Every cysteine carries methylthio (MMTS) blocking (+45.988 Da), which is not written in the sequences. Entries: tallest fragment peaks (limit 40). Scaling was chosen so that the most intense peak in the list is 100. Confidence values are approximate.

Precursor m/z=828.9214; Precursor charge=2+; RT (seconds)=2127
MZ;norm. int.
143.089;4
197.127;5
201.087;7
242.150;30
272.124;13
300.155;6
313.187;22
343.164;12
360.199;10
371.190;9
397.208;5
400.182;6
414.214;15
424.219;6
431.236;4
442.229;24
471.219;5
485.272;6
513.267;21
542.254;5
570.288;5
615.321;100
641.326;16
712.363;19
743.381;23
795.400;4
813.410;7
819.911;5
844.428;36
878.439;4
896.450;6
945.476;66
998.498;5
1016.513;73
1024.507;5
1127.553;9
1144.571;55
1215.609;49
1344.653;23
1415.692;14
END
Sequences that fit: {"AAVAEAQATTQPSAGQR": "confident"}
Mods: none
Formula: C67H113N23O26
Backbone bonds with an ion: 11 of 16
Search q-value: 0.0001
Measured neutral mass: 1655.828 Da
Residues whose order the peaks leave open: A1-V3, P12-S13, G15-R17
Explained peaks: y(6) = 615.321; y(10) = 1016.513; y(9) = 945.476; y(11) = 1144.571; y(12) = 1215.609; y(8) = 844.428; b(3) = 242.150; b(5) = 442.229; y(13) = 1344.653; y(7) = 743.381; b(4) = 313.187; b(6) = 513.267; b(8) = 712.363; b(7) = 641.326; y(4)-17 = 414.214; y(14) = 1415.692; internal-AEA = 272.124; y(3) = 360.199; y(11)-17 = 1127.553; internal-AVAE = 371.190; b(9) = 813.410; internal-AE = 201.087; a(6) = 485.272; internal-AEAQ = 400.182; b(10)-18 = 896.450; internal-VAE = 300.155; b(5)-18 = 424.219; parent-18^2+ = 819.911; y(10)-18 = 998.498; b(11)-18 = 1024.507; b(9)-18 = 795.400; y(4) = 431.236

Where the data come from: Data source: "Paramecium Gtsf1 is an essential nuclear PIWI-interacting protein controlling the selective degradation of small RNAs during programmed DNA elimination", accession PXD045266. The origin of the sample is Paramecium triaurelia. Experimental condition: strain: 51; material: whole cells; time: about 1.5 h before onset of autogamy; extract: anti-FLAG immunoprecipitation. The proteins were cleaved with trypsin. The measurements were made on LTQ Orbitrap Elite.